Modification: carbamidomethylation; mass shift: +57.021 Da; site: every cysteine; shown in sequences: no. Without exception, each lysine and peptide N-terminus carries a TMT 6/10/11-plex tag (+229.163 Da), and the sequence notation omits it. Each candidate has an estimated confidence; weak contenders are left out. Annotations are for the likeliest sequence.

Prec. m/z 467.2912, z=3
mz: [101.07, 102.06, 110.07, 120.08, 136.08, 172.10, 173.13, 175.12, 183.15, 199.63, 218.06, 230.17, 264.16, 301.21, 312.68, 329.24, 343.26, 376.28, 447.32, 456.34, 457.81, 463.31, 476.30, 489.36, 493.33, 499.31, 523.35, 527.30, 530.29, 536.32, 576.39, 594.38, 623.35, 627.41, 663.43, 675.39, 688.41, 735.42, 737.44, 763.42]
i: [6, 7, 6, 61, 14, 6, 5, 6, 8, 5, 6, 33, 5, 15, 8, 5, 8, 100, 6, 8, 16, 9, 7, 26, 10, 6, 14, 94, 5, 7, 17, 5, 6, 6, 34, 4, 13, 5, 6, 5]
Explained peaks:
E immonium: 102.06
intact tag: 230.17
b1: 301.21
y1: 376.28
y2: 489.36
a3: 499.31
b3: 527.30
y3: 576.39
y4: 663.43
b5: 737.44
Best match: APEPLSSLK
Conf.: 99%
Could also be: n/a
Monoisotopic mass: 1398.8488 Da
Precursor mass error: +2.1 ppm
Bond coverage: 6 of 8
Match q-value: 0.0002

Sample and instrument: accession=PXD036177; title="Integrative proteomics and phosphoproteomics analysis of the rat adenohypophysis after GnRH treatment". The specimen is from Rattus norvegicus. Sample details: material: adenohypophysis; multiplexed conditions: negative control and GnRH (gonadorelin) treated. Enzyme: trypsin. How were the spectra acquired? On Q Exactive HF, using HCD.